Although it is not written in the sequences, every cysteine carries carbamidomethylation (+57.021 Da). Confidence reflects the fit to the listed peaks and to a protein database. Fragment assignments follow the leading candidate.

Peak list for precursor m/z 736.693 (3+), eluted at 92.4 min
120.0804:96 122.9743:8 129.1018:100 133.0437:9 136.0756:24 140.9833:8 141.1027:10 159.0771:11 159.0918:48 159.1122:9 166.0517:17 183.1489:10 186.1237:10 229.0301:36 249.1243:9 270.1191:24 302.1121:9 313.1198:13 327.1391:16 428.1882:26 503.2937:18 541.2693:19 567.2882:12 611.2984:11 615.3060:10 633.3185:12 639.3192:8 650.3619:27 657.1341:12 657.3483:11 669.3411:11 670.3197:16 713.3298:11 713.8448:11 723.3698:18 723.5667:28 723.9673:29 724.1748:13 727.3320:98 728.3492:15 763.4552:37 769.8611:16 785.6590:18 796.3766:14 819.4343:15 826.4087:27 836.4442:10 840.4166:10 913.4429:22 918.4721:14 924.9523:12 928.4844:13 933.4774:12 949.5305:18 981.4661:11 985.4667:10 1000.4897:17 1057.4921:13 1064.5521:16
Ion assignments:
  270.12 y(2)+
  327.14 y(3)+
  428.19 y(4)+
  541.27 y(5)+
  670.32 y(6)+
  727.33 y(7)+
  826.41 y(8)+
  913.44 y(9)+
  1057.49 y(11)+
  503.29 b(5)+
  650.36 b(6)+
  763.46 b(7)+
  949.53 b(8)+
  1064.55 b(9)+
  567.29 b(10)-H2O++
  639.32 b(12)-H2O++
  159.08 int. TG
  302.11 int. WD
  120.08 Imm-F
  159.09 Imm-W
Potential peptides:
1) KFGAVFLWDSGSSVGEITGHN	high
Elemental formula: C100H146N26O31
Theoretical neutral mass: 2207.0647 Da
Explained intensity: 47%
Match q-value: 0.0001
Taxon: Homo sapiens

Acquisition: Sample source (organism): Homo sapiens. Recorded for this sample: material: frontal cortex; clinical group: Alzheimer's disease. Digestion protease: Lys-N. Recorded with HCD fragmentation (instrument: Orbitrap Eclipse).